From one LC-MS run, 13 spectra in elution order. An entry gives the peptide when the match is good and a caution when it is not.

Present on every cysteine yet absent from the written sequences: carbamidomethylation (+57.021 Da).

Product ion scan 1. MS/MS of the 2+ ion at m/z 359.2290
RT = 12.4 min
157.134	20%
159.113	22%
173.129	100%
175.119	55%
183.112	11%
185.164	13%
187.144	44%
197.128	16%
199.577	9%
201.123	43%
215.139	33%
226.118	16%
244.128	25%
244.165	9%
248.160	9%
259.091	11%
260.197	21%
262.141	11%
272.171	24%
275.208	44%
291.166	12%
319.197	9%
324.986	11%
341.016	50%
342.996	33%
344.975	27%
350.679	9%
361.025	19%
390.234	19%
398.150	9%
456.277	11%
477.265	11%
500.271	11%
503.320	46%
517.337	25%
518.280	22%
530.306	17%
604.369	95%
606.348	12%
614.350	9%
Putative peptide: ITIAATK
P(correct): 85%
Calculated mass: 716.4432 Da; Share of listed intensity explained: 31%
Labelled peaks: 187.14 a2 | 197.13 b2-H2O | 215.14 b2 | 226.12 AAT-H2O internal | 244.13 AAT internal | 248.16 y2 | 319.20 y3 | 390.23 y4 | 503.32 y5 | 604.37 y6

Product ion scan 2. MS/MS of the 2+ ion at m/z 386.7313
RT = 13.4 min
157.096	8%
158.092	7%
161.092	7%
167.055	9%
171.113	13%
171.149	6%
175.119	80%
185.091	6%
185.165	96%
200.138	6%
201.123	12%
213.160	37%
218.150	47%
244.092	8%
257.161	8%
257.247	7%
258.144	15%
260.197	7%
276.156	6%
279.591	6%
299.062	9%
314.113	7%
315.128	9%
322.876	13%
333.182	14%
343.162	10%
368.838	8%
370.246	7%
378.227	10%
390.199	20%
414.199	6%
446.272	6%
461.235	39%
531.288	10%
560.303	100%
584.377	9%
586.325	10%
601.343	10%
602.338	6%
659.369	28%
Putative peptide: IVVAGDAK
P(correct): 98%
Calculated mass: 771.4491 Da; Share of listed intensity explained: 59%
Labelled peaks: 171.11 VA internal | 185.17 a2 | 200.14 y2-H2O | 201.12 y2-NH3 | 213.16 b2 | 218.15 y2 | 244.09 AGD internal | 315.13 AGDA internal | 343.16 VAGD internal | 390.20 y4 | 461.24 y5 | 560.30 y6 | 659.37 y7

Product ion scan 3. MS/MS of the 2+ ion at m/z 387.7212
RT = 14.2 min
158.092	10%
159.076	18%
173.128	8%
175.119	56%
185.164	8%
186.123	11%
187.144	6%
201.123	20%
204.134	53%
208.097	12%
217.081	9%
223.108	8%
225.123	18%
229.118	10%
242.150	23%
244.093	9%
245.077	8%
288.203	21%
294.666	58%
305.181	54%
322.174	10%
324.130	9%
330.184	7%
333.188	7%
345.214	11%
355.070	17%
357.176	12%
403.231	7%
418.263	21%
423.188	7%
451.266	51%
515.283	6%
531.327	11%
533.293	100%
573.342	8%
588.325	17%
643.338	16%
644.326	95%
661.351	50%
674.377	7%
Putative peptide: LQDLTGK
P(correct): 80%
Other possibilities: LQDITGK (prob. 10%)
Labelled peaks (top candidate): 159.08 TG internal | 186.12 y2-H2O | 201.12 y4-NH3(2+) | 204.13 y2 | 225.12 b2-NH3 | 229.12 DL internal | 242.15 b2 | 244.09 QD internal | 305.18 y3 | 322.17 y6-H2O(2+) | 357.18 b3 | 418.26 y4 | 515.28 y5-H2O | 533.29 y5 | 643.34 y6-H2O | 644.33 y6-NH3 | 661.35 y6

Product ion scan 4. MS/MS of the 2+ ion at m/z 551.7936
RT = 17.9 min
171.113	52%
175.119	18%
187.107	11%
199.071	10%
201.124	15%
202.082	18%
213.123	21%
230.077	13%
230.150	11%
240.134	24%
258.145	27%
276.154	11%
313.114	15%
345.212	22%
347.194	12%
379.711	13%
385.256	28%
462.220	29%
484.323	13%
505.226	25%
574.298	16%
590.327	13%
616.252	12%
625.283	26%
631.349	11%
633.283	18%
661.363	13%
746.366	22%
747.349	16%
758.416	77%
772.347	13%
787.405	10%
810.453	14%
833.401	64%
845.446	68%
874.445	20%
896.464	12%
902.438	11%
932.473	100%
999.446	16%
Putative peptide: AVVSLQGGDEK
P(correct): 90%
Calculated mass: 1101.5666 Da; Share of listed intensity explained: 37%; Protein: arginine--tRNA ligase (LOC107776442, A0A1S3YIF8)
Labelled peaks: 171.11 b2 | 230.08 GGD internal | 258.15 y2-H2O | 276.15 y2 | 505.23 y5 | 616.25 y6-NH3 | 633.28 y6 | 746.37 y7 | 833.40 y8 | 932.47 y9

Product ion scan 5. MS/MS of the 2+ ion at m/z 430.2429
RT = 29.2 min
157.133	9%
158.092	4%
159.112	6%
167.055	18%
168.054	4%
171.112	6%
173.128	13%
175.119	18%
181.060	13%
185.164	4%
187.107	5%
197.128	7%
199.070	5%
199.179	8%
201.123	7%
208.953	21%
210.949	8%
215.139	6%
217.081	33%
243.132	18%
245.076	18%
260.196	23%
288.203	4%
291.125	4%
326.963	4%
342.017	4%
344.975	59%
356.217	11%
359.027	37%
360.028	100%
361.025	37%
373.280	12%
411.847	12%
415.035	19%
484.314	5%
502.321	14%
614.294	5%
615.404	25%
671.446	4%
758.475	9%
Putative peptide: DELEILK
P(correct): 85%
Calculated mass: 858.4698 Da; Share of listed intensity explained: 23%
Labelled peaks: 217.08 a2 | 245.08 b2 | 260.20 y2 | 356.22 LEI internal | 373.28 y3 | 484.31 y4-H2O | 502.32 y4 | 615.40 y5

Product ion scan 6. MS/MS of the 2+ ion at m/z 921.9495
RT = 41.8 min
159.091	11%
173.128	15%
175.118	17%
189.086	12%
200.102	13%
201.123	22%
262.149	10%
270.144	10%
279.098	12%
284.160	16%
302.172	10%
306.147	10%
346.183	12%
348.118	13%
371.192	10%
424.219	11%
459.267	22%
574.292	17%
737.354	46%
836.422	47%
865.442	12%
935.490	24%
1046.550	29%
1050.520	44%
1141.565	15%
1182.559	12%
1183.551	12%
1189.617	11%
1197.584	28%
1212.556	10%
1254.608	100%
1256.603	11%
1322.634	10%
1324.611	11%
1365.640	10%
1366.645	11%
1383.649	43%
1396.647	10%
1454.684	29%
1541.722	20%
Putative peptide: not identified

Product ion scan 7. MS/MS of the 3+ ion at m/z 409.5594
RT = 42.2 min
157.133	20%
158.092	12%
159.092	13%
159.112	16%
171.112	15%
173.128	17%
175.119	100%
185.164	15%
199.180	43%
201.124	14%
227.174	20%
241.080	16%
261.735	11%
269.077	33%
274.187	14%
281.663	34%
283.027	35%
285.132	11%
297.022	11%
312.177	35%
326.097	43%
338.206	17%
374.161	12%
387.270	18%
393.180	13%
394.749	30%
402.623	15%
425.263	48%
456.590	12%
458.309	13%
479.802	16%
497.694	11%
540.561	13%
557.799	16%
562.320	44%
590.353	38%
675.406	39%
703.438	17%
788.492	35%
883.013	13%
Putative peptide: no peptide assigned

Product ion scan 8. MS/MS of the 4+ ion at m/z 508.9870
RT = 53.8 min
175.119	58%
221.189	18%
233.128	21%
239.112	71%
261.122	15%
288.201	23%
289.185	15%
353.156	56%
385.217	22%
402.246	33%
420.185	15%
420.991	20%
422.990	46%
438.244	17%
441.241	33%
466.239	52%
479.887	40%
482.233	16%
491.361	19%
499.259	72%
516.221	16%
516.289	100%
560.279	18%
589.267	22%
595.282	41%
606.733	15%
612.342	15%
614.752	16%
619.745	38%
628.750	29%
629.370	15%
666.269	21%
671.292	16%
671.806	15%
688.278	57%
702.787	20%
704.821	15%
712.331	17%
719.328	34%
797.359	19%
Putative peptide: unknown

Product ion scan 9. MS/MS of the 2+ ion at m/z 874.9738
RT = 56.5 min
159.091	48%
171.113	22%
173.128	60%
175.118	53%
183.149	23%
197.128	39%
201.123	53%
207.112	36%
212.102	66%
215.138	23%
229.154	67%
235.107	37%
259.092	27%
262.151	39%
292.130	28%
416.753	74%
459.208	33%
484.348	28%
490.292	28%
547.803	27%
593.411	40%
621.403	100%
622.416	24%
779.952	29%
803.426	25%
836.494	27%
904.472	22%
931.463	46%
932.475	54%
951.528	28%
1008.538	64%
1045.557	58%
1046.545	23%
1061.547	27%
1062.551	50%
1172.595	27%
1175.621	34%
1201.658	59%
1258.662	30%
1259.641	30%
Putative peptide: unassigned

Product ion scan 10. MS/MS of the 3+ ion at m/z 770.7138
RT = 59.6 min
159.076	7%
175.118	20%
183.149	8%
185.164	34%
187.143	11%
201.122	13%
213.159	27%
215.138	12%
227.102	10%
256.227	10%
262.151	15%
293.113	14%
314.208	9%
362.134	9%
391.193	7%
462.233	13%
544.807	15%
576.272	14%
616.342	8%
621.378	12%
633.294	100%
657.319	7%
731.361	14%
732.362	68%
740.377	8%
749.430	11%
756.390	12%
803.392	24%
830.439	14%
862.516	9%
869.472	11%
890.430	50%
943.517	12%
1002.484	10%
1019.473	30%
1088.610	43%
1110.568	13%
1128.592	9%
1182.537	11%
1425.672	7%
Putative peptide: unassigned

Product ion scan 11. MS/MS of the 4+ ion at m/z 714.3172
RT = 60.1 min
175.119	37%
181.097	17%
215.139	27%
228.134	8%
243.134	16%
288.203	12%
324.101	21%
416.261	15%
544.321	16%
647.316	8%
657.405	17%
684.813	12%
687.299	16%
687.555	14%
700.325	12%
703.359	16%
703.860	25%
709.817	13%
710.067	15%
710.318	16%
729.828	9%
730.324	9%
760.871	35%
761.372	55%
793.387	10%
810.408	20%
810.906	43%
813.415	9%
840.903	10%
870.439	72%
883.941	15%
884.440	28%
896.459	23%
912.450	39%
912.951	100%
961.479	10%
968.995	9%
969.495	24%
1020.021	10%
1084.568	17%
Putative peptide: unidentified

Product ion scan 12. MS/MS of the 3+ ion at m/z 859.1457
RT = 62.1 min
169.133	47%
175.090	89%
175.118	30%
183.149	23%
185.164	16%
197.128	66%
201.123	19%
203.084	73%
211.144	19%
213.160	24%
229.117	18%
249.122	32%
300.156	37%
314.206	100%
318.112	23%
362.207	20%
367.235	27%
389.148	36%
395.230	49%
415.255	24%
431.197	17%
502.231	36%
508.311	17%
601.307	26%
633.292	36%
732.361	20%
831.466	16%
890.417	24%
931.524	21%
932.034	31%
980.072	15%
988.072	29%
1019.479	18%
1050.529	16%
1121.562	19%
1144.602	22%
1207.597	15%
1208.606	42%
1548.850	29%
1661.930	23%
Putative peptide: AMADLVLGNLEAHFLNKPLLTPVV
P(correct): 90%
Calculated mass: 2574.4244 Da; Share of listed intensity explained: 41%
Labelled peaks: 175.09 a2 | 203.08 b2 | 300.16 ADL internal | 314.21 y3 | 318.11 MAD internal | 389.15 b4 | 415.26 y4 | 431.20 MADL internal | 502.23 b5 | 601.31 b6 | 931.52 y17(2+) | 988.07 y18(2+)

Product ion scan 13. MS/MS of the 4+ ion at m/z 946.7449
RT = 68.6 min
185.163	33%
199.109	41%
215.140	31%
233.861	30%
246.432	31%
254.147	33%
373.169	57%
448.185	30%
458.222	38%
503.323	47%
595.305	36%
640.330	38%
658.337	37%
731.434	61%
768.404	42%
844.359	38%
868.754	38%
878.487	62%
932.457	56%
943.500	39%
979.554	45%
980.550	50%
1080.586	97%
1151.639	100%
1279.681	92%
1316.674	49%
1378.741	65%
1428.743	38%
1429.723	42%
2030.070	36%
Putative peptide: no confident match

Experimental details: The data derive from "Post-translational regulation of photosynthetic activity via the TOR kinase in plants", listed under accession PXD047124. Derived from Nicotiana benthamiana. Sample details: material: leaf; treatment: biotin labelling; time: 30 min; extract: streptavidin enrichment of biotinylated proteins. Protease used: trypsin. Which instrument and fragmentation? Q Exactive and HCD.